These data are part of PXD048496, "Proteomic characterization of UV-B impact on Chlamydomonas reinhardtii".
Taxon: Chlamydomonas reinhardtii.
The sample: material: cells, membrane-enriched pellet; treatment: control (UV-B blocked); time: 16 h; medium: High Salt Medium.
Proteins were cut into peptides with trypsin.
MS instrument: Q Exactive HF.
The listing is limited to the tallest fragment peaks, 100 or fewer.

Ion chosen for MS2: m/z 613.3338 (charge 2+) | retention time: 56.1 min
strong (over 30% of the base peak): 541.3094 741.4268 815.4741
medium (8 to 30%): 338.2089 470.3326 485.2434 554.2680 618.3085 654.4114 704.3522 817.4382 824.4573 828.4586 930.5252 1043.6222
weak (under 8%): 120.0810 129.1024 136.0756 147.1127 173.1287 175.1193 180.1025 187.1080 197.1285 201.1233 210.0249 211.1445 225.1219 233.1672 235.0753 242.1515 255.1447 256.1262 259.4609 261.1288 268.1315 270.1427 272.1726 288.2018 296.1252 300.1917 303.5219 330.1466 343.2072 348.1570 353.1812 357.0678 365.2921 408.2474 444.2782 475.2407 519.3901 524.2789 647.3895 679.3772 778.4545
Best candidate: (pyro)-QILM(ox)SLPTAPR
Match probability: 0.99
Mods: cyclisation to pyroglutamate on the N-terminus and oxidation on M4
Elemental formula: C54H92N14O16S
Monoisotopic mass: 1224.6536 Da
Precursor error: -0.5 ppm
Cleavages seen: 7 of 10
Source protein: Uncharacterized protein (CHLRE_16g688050v5, A0A2K3CUK8)
Location: 69-79
Observed mass: 1224.653 Da
Identified fragments: 175.1193 y1, 272.1726 y2, 343.2072 y3, 541.3094 y5, 741.4268 y7, 225.1219 b2, 338.2089 b3, 485.2434 b4, 255.1447 y2-17, 524.2789 y5-17, 554.2680 b5-18, 197.1285 a2, 173.1287 internal-SL-28, 201.1233 internal-SL, 211.1445 internal-LP, 235.0753 internal-M(ox)S, 261.1288 internal-LM(ox), 270.1427 internal-PTA, 330.1466 internal-LM(ox)S-18, 348.1570 internal-LM(ox)S